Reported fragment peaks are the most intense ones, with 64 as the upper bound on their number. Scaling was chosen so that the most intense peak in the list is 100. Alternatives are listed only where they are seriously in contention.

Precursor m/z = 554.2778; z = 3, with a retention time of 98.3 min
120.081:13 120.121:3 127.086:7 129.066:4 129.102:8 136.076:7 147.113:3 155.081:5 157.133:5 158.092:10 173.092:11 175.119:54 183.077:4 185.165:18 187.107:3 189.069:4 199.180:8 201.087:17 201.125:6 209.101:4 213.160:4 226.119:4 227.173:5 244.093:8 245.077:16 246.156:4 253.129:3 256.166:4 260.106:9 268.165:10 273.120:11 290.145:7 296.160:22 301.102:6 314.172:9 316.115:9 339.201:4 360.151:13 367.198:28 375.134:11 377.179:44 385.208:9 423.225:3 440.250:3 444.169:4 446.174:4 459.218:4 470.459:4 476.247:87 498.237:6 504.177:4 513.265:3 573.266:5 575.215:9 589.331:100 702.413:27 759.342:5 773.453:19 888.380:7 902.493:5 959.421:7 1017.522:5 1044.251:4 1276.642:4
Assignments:
m/z 175.119: y1
m/z 290.145: y2
m/z 377.179: y3
m/z 476.247: y4
m/z 589.331: y5
m/z 702.413: y6
m/z 773.453: y7
m/z 902.493: y8
m/z 1017.522: y9
m/z 201.087: b2
m/z 314.172: b3
m/z 385.208: b4
m/z 573.266: b6
m/z 759.342: b8
m/z 888.380: b9
m/z 959.421: b10
m/z 158.092: y1-17
m/z 273.120: y2-17
m/z 360.151: y3-17
m/z 459.218: y4-17
m/z 183.077: b2-18
m/z 296.160: b3-18
m/z 367.198: b4-18
m/z 498.237: b5-18
m/z 173.092: a2
m/z 129.066: internal GA
m/z 185.165: internal LV-28
m/z 187.107: internal VS
m/z 189.069: internal MG
m/z 199.180: internal IL-28
m/z 213.160: internal LV
m/z 227.173: internal IL
m/z 244.093: internal GAD
m/z 245.077: internal DE
m/z 256.166: internal ALA
m/z 260.106: internal AMG
m/z 316.115: internal ADE
m/z 375.134: internal MGAD
Best hit: EALAMGADEAILVSDR
Estimated confidence: high
Competing matches: none found
Mods: none; Bonds covered: 13 of 15; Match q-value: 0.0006; Precursor neutral mass: 1659.812 Da; Residues the ladder does not order: E1-A2, M5-G6

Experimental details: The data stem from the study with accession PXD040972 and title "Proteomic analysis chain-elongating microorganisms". Recorded for this sample: organism: Clostridium kluyveri-dominated enrichment culture; material: cell pellet; medium: mineral medium. Cleaved with trypsin. Mass spectrometer: Q Exactive. Fragmentation method: HCD.